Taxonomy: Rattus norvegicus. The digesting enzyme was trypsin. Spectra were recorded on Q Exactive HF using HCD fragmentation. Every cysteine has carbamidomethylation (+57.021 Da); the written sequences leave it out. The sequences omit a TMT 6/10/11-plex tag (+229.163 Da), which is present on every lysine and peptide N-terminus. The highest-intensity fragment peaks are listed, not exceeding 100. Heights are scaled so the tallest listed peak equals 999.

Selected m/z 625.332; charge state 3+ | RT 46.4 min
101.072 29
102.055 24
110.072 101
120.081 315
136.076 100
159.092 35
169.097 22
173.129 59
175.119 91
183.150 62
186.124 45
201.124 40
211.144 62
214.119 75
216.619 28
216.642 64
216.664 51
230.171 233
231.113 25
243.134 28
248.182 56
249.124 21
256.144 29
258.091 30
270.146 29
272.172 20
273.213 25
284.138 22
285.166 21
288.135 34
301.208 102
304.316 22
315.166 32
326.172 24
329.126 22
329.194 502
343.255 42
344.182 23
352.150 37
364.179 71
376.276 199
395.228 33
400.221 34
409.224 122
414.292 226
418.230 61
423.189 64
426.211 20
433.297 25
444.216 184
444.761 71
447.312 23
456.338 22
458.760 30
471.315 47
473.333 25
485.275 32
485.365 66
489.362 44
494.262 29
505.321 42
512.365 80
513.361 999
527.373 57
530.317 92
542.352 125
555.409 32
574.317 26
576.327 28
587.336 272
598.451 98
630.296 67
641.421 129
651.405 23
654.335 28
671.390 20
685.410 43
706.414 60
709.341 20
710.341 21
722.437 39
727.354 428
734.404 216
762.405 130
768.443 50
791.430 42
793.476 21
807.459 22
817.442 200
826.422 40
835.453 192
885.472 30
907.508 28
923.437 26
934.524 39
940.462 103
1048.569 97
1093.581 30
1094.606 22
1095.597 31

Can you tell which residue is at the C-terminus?
Arginine (R).

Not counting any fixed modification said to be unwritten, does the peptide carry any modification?
Yes (deamidation on N13).

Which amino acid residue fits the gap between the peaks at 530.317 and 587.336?
The spacing comes out at 57.019. That corresponds to glycine (G), residue mass 57.021.

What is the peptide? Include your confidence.
AAGTGFTVNVPWN(deam)GPR, probability 99%

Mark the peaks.
- 120.081: immonium F
- 159.092: immonium W
- 175.119: y_1
- 230.171: tag ion
- 272.172: y_2
- 273.213: a_1
- 301.208: b_1
- 315.166: TVN internal
- 329.194: y_3
- 364.179: y_6^2
- 426.211: y_4-H2O
- 444.216: y_4
- 530.317: b_4
- 587.336: b_5
- 630.296: y_5
- 706.414: a_6
- 727.354: y_6
- 734.404: b_6
- 807.459: a_7
- 817.442: b_7-H2O
- 826.422: y_7
- 835.453: b_7
- 923.437: y_8-NH3
- 934.524: b_8
- 940.462: y_8
- 1048.569: b_9

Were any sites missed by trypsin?
No missed cleavages.

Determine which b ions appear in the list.
b1, b4, b5, b6, b7, b8 and b9.